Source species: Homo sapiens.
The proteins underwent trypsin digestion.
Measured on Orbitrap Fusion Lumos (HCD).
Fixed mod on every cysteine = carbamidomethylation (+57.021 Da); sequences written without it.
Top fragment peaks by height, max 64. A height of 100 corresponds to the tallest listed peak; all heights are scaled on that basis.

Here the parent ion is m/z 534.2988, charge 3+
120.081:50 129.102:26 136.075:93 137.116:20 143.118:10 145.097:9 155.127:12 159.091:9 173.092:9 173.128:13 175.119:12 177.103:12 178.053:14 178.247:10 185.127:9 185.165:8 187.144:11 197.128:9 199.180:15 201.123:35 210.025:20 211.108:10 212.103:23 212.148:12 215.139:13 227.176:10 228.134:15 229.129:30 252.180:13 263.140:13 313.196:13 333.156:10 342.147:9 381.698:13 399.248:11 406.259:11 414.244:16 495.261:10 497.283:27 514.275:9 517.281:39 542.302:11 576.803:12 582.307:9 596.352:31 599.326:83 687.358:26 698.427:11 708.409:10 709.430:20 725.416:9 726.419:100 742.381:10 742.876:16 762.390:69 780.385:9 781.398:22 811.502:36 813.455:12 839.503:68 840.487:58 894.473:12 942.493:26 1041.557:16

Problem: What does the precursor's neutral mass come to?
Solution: 1599.875 Da, the result of (m/z minus 1.00728) times 3.

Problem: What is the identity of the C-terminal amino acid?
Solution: Lysine (K)

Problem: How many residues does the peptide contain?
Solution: The peptide is 14 residues long.

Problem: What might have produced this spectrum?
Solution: LR[Label:13C(6)15N(4)]EIFGLYGQTTGK[Label:13C(6)15N(2)]
Estimated probability: 99%
Competing matches: none close

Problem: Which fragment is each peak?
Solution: y1 at 155.127, y2 at 212.148, y3 at 313.196, y4 at 414.244, y5 at 542.302, y6 at 599.326, y7 at 762.390, y7²⁺ at 381.698, b6 at 726.419, b7 at 839.503, y1-H2O at 137.116, y5-NH3²⁺ at 263.140, b6-H2O at 708.409, a6 at 698.427, Imm-F at 120.081, Imm-Y at 136.075

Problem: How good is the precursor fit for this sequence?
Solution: Theoretical m/z = 534.2986, thus error = +0.4 ppm.

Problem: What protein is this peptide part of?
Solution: Small COPII coat GTPase SAR1A (SAR1A, Q9NR31), residues 147 to 160.

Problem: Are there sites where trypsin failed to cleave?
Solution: Zero missed sites.

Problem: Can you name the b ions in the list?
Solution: b6 and b7.